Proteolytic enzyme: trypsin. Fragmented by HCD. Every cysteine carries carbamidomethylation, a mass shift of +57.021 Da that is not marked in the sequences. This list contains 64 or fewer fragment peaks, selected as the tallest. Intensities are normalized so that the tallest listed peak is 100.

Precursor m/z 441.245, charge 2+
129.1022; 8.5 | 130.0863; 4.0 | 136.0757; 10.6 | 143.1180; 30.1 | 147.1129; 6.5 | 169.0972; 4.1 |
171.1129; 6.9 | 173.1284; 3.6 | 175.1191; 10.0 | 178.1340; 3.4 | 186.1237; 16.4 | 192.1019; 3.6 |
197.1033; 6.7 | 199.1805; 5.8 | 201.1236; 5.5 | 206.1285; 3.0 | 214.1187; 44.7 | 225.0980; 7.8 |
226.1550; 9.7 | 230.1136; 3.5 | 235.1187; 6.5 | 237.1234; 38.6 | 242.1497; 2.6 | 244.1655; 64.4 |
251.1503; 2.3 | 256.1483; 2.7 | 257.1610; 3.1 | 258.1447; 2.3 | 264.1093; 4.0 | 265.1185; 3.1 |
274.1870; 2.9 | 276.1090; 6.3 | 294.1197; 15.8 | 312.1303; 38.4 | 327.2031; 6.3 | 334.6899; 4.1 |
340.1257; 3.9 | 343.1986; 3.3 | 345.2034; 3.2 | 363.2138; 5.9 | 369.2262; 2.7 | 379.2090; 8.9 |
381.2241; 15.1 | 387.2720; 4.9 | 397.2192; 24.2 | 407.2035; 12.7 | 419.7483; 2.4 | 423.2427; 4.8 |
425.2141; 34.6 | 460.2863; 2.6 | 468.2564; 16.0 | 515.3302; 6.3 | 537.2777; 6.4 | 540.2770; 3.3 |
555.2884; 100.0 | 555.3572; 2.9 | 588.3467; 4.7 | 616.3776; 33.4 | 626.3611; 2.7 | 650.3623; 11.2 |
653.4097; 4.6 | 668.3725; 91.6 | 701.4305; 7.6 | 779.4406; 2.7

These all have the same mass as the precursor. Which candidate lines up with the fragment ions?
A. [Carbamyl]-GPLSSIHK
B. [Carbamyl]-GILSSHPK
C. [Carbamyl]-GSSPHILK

[Carbamyl]-GILSSHPK, labeled B. For the b and y ions, the match counts are 1 for A, 9 for B and 1 for C.

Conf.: 99%
Ion assignments:
ion	m/z
y1-H2O	129.10
y1-NH3	130.09
y1	147.11
int(LS-CO)	173.13
a2	186.12
int(SH-CO)	197.10
int(LS)	201.12
b2	214.12
int(SH)	225.10
y2-H2O	226.16
int(HP)	235.12
y2	244.17
int(SSH-H2O)	294.12
int(SSH)	312.13
b3	327.20
y6++	334.69
y3-H2O	363.21
y3	381.22
int(LSSH)	425.21
y4	468.26
y5-H2O	537.28
y5	555.29
y6-H2O	650.36
y6	668.37